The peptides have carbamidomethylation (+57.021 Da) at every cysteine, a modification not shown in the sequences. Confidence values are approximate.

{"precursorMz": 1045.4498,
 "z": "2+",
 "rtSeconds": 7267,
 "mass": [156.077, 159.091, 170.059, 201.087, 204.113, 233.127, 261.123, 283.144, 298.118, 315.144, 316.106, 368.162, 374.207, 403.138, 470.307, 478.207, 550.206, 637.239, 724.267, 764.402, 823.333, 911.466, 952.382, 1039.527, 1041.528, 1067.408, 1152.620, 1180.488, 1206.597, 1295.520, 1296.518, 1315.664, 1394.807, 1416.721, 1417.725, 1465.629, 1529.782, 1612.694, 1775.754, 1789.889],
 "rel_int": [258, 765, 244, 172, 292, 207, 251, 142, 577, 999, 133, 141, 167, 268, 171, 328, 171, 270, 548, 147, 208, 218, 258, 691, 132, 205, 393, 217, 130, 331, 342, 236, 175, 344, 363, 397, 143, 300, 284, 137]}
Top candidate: WQYFGIDLDEVSSFSCH 0.99
PTMs: only the fixed ones
Theoretical neutral mass: 2088.8887 Da
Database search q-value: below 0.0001
Source protein: Transporter (BATR1942_10315, A0ABM5LYM9)
Position in protein: 109-125
Taxon: Bacillus atrophaeus
Observed mass: 2088.885 Da
Order not fixed by the main ion series: W1-Q2, G5-I6
Peak assignments: b2 at 315.144, immonium W at 159.091, b2-NH3 at 298.118, y6 at 724.267, y13 at 1465.629, y11 isotope at 1296.518, y11 at 1295.520, b3 at 478.207, y14 at 1612.694, y15 at 1775.754, y5 at 637.239, y3 at 403.138, y1 at 156.077, y8 at 952.382, y10 at 1180.488, y7 at 823.333, y9 at 1067.408, y4 at 550.206, int(YFG) at 368.162, y2 at 316.106

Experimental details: Derived from Bacillus atrophaeus ATCC 9372. The sample: strain: ATCC 9372; material: spores; extract: SDS-PAGE single band, trypsin digest. Protease for the digest: trypsin. Mass spectrometer: Q Exactive HF.